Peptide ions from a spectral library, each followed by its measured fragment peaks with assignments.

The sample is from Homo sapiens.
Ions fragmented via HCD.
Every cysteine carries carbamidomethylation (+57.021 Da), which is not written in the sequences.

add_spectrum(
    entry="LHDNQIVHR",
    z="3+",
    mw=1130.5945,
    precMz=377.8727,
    mz=np.array([101.071,102.055,104.053,109.065,110.072,112.087,115.076,116.071,119.050,120.081,123.081,129.102,130.087,136.076,136.087,138.066,147.044,147.113,155.093,156.077,156.593,157.108,157.134,158.092,159.113,165.004,166.061,169.086,175.119,178.134,185.128,187.005,187.108,197.129,199.096,206.127,220.108,223.155,230.077,234.123,237.135,240.613,249.128,251.150,252.150,253.093,273.618,278.124,282.132,290.645,294.168,295.149,296.129,301.189,304.642,312.178,317.693,318.185,330.160,334.502,338.674,340.177,348.165,358.137,360.189,366.174,367.137,384.163,394.220,395.130,411.246,421.229,422.179,441.232,452.223,459.735,478.168,480.220,495.194,497.247,501.249,509.762,513.312,524.330,534.317,569.249,572.344,573.244,580.283,590.264,591.252,608.278,628.412,635.366,652.388,656.281,704.333,721.360,766.431,881.458]),
    h=np.array([9,3,3,3,41,3,2,3,3,8,4,10,5,17,2,4,2,5,3,3,7,2,7,5,4,2,14,3,56,3,3,2,2,5,3,9,3,8,3,11,7,6,6,32,5,8,8,2,9,4,4,6,4,4,5,53,4,6,6,6,8,9,2,5,3,6,4,6,5,3,100,4,3,2,2,2,3,11,15,24,4,9,3,19,4,8,3,2,4,2,11,31,2,3,2,14,2,3,3,3]),
    ann=["Q immonium","","","","H immonium","R-NH3 immonium","","","","","","","","","","","","","","","y2++","y1-H2O","","y1-NH3","","","","","y1","","","","","","","y3++","","a2","internal DN","","internal VH","b4++","","b2","","internal HD","","","","","y2-H2O","y2-NH3","b5-NH3++","","b5++","y2","","y5-NH3++","","","","y8+++","b3-H2O","internal DNQ","","b3","internal HDN","","y3-NH3","","y3","","","y7++","a4","","","b4","internal HDNQ","","y8-NH3++","y8++","","y4","","","","","a5","b5-H2O","b5-NH3","b5","","y5-NH3","y5","","b6-NH3","b6","y6","y7"]
)
Estimated probability: 99%

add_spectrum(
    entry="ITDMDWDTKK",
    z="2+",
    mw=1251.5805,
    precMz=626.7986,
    mz=np.array([116.773,120.081,129.103,130.086,136.076,142.123,147.113,152.107,171.076,173.093,175.119,187.144,197.129,215.139,217.082,219.080,221.084,223.082,230.150,243.134,244.638,249.123,275.208,284.009,293.304,299.138,301.145,312.157,315.262,326.171,330.165,335.361,344.181,355.070,359.201,362.100,376.256,385.205,393.297,403.161,412.664,419.188,439.249,462.219,463.148,491.283,496.991,507.976,519.732,566.224,570.256,576.236,617.796,648.567,663.198,665.292,677.362,762.299,765.260,774.502,792.392,794.333,795.336,796.329,907.432,911.379,923.432,946.500,1008.466,1020.457,1038.455,1139.504]),
    h=np.array([1,3,17,5,3,30,11,6,3,2,4,64,11,69,3,2,2,3,5,16,2,2,3,2,2,3,2,19,2,4,24,2,3,3,3,3,21,3,3,3,2,3,3,3,4,13,5,4,14,3,22,13,5,3,2,4,49,3,3,3,35,9,11,3,3,3,31,3,12,12,100,38]),
    ann=["","","y1-H2O","y1-NH3","","","y1","","","","","a2","b2-H2O","b2","internal TD","","","","internal TK","","","","y2","","","","","b3-H2O","","","b3","","","","","internal DMD","y3","","","internal WDT","","","","y7++","internal TDMD","y4","","","y8++","","y9++","b5","prec-H2O++","","","","y5","","","","y6","","","","","","y7","","","","y8","y9"]
)
Estimated probability: 99%

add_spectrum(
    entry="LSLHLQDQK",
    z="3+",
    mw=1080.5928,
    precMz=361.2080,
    mz=np.array([110.073,120.082,125.108,128.108,129.067,129.103,130.087,131.119,138.056,138.067,147.114,155.119,159.093,166.063,167.094,173.130,174.150,175.121,178.135,183.150,195.089,201.125,213.125,222.089,222.126,223.157,225.126,234.125,239.116,239.152,240.136,242.151,244.094,251.152,257.163,258.146,267.676,275.173,290.164,294.195,302.165,310.189,320.139,320.174,338.185,348.171,356.200,357.180,364.237,372.152,374.207,375.701,376.194,379.209,384.707,390.201,392.232,418.224,421.261,423.274,425.264,441.248,451.270,458.242,467.245,468.297,476.251,477.216,482.235,484.332,484.766,489.757,492.299,494.240,495.308,500.249,501.234,511.270,518.261,579.331,596.306,607.323,613.302,614.319,622.298,631.346,640.310,676.348,677.340,694.236,694.357,711.384,729.410,750.402,751.394,768.406,770.399,822.418,823.409,840.436]),
    h=np.array([59,2,4,2,5,48,19,2,2,7,22,4,3,8,2,65,4,6,2,2,6,22,2,2,4,15,1,6,14,14,18,6,2,47,49,86,2,48,2,1,2,5,2,27,66,2,2,9,8,1,4,1,10,5,100,18,2,6,2,6,2,19,24,4,1,6,4,2,1,1,51,4,2,56,2,8,16,5,21,12,1,10,2,5,8,71,2,2,2,2,50,7,31,2,2,38,2,5,6,2]),
    ann=["H immonium","","","","","y1-H2O","y1-NH3","","","","y1","","","","","a2","","","","","","b2","","","","internal LH-CO","","","","","","internal LQ","internal QD","internal LH","y2-H2O","y2-NH3","","y2","","","","","","internal SLH-H2O","internal SLH","","","internal LQD","internal LHL","internal QDQ","","y6-H2O++","y6-NH3++","internal HLQ","y6++","y3","","","","a4","","y7++","b4","","","","y8-NH3++","","","","y8++","","internal LHLQ","internal HLQD","","y4-H2O","y4-NH3","","y4","","","","","y5-NH3","","y5","","","","","","","","y6-H2O","","y6","","","",""]
)
Estimated probability: 99%